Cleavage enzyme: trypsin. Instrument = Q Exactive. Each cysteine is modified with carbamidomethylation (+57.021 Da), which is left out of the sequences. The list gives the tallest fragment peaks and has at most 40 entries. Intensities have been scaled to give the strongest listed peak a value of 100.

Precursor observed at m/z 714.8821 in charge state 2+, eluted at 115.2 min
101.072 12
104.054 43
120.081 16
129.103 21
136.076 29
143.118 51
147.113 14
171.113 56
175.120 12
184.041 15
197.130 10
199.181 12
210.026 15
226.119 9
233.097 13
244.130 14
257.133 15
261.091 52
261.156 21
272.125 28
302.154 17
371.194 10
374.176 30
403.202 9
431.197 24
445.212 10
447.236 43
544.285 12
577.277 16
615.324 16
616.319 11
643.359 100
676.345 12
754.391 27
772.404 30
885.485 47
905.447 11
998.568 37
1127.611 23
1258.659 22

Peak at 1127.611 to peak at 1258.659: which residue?
The two peaks differ by 131.048; this matches methionine (M), residue mass 131.040.

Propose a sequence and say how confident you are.
AVMELLEPVWNK
Estimated probability: 99%
Other candidates: n/a

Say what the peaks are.
104.054 immonium M
129.103 y1-H2O
143.118 a2
147.113 y1
171.113 b2
197.130 int PV
233.097 int ME-CO
244.130 y2-NH3
261.091 int ME
261.156 y2
302.154 b3
374.176 int MEL
403.202 a4
431.197 b4
447.236 y3
544.285 b5
643.359 y5
754.391 y6-H2O
772.404 y6
885.485 y7
998.568 y8
1127.611 y9
1258.659 y10